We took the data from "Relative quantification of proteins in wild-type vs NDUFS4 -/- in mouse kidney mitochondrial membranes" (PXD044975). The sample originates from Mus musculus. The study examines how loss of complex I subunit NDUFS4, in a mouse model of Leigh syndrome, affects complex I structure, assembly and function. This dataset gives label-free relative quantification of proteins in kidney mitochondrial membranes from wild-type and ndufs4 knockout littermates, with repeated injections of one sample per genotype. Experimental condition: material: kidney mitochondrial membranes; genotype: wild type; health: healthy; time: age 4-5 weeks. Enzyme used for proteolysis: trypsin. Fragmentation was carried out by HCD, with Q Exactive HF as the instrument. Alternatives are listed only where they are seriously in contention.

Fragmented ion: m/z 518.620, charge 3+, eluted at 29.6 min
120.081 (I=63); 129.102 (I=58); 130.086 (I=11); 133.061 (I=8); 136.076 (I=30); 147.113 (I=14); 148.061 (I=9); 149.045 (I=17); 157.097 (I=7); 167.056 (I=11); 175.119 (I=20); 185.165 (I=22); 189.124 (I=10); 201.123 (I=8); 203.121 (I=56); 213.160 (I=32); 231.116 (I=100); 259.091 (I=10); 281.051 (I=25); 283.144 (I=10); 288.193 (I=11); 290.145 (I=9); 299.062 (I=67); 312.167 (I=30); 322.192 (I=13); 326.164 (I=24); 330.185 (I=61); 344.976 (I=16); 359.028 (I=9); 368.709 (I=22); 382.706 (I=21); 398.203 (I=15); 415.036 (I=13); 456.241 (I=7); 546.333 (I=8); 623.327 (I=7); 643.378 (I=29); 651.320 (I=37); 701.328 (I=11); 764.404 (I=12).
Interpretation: LDREHLFPTAQVK
Probability correct: 0.90
Chemical formula: C70H112N20O20 | Theoretical neutral mass: 1552.8362 Da | Intensity explained: 34% | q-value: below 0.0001 | Organism: Mus musculus | Neutral mass: 1552.838 Da | Termini: one end was not made by the enzyme | Stretches of unproven order: L1-H5, P8-V12
Peak annotations:
m/z 120.081: imm F
m/z 129.102: y1-H2O
m/z 651.320: b5
m/z 643.378: y6
m/z 326.164: b5++
m/z 382.706: b6++
m/z 398.203: internal PTAQ
m/z 147.113: y1
m/z 322.192: y6++
m/z 764.404: b6
m/z 130.086: y1-NH3
m/z 201.123: a2
m/z 623.327: a5
m/z 456.241: b7++